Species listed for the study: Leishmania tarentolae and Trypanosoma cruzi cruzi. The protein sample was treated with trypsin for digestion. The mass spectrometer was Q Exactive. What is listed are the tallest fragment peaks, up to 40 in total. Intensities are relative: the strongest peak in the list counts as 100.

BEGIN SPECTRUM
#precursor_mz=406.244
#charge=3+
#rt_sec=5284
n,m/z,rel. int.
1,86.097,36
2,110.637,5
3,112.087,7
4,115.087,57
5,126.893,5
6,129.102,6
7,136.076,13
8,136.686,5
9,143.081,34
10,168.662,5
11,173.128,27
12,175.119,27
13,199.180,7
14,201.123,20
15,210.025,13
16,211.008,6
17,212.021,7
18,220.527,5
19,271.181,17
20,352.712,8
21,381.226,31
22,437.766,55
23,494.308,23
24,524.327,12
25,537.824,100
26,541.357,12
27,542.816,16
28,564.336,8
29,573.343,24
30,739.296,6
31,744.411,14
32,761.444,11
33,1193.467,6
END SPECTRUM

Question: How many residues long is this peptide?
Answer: 11 residues in total.

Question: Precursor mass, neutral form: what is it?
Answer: Evaluating 3 × (m/z − 1.00728) gives 1215.710 Da.

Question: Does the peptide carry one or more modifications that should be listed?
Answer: No modification to report.

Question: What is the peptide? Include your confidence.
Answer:
  AASLLGYPLRR - 0.99

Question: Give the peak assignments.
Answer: 86.097: imm. L/I; 112.087: imm. R-NH3; 115.087: a2; 136.076: imm. Y; 143.081: b2; 173.128: SL-CO internal; 175.119: y1; 201.123: SL internal; 271.181: y4++; 352.712: y5++; 381.226: y6++; 437.766: y7++; 494.308: y8++; 524.327: y4-NH3; 537.824: y9++; 541.357: y4; 564.336: y10-H2O++; 573.343: y10++; 744.411: y6-NH3; 761.444: y6

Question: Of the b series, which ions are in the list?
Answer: b2.

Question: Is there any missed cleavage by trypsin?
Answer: 1 missed, following R10.

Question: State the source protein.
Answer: Uncharacterized protein (C3747_211g30, A0A2V2VUA8, Trypanosoma cruzi), residues 11 to 21 (shared; other genes: 2).